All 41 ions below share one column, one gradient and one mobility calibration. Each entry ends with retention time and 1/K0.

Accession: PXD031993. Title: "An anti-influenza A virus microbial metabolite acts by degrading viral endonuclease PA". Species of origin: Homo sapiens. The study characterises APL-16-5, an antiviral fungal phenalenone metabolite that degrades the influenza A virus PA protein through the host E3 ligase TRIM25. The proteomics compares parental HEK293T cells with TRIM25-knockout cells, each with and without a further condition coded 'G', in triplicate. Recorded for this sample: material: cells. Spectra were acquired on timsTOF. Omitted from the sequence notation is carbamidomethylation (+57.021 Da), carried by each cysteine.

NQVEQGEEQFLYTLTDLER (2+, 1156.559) RT 83.1 min; 1/K0 = 1.295
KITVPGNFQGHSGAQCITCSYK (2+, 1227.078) RT 33.8 min; 1/K0 = 1.276
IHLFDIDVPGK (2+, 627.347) RT 62.3 min; 1/K0 = 0.950
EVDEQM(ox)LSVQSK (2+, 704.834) RT 19.6 min; 1/K0 = 0.977
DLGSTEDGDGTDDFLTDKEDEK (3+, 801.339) RT 39.9 min; 1/K0 = 0.956
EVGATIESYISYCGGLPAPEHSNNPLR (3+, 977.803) RT 67.1 min; 1/K0 = 1.039
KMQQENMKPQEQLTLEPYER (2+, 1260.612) RT 35.0 min; 1/K0 = 1.347
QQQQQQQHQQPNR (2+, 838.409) RT 4.9 min; 1/K0 = 1.036
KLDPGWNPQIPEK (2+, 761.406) RT 38.3 min; 1/K0 = 1.023
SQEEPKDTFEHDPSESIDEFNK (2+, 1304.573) RT 35.9 min; 1/K0 = 1.289
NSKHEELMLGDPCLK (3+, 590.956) RT 32.1 min; 1/K0 = 0.841
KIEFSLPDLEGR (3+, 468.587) RT 60.8 min; 1/K0 = 0.779
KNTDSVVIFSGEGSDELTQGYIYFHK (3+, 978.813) RT 65.6 min; 1/K0 = 1.079
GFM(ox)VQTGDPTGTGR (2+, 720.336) RT 26.3 min; 1/K0 = 0.955
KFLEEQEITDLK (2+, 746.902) RT 41.6 min; 1/K0 = 1.061
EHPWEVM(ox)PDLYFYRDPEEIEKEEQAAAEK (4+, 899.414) RT 64.7 min; 1/K0 = 1.047
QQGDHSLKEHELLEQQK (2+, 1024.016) RT 12.4 min; 1/K0 = 1.172
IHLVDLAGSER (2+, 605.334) RT 37.8 min; 1/K0 = 0.915
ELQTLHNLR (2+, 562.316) RT 20.9 min; 1/K0 = 0.919
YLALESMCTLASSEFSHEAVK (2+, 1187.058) RT 71.1 min; 1/K0 = 1.356
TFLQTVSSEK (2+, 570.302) RT 34.3 min; 1/K0 = 0.907
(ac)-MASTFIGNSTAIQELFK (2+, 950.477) RT 85.3 min; 1/K0 = 1.162
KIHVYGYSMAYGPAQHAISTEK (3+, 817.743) RT 35.4 min; 1/K0 = 1.014
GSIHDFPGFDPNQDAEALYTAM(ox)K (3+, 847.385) RT 62.5 min; 1/K0 = 0.970
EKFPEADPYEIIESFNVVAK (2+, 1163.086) RT 83.9 min; 1/K0 = 1.284
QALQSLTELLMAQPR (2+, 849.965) RT 81.7 min; 1/K0 = 1.188
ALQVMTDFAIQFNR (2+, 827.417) RT 77.6 min; 1/K0 = 1.090
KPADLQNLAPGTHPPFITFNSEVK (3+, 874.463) RT 60.1 min; 1/K0 = 1.023
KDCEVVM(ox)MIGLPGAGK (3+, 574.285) RT 51.2 min; 1/K0 = 0.809
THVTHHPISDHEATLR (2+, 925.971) RT 7.5 min; 1/K0 = 1.126
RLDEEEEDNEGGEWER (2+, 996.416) RT 21.7 min; 1/K0 = 1.112
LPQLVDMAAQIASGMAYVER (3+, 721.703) RT 89.7 min; 1/K0 = 1.004
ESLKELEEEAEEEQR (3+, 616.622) RT 43.3 min; 1/K0 = 0.866
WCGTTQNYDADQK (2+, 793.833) RT 17.4 min; 1/K0 = 1.039
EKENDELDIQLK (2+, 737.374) RT 34.5 min; 1/K0 = 1.005
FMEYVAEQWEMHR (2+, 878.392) RT 57.4 min; 1/K0 = 1.152
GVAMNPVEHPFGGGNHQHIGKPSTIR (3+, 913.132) RT 25.8 min; 1/K0 = 1.129
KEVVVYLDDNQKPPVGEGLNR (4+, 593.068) RT 39.6 min; 1/K0 = 0.895
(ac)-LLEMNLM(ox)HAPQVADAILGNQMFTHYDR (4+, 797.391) RT 68.9 min; 1/K0 = 1.057
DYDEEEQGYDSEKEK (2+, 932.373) RT 11.8 min; 1/K0 = 1.089
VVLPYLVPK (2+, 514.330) RT 61.9 min; 1/K0 = 0.870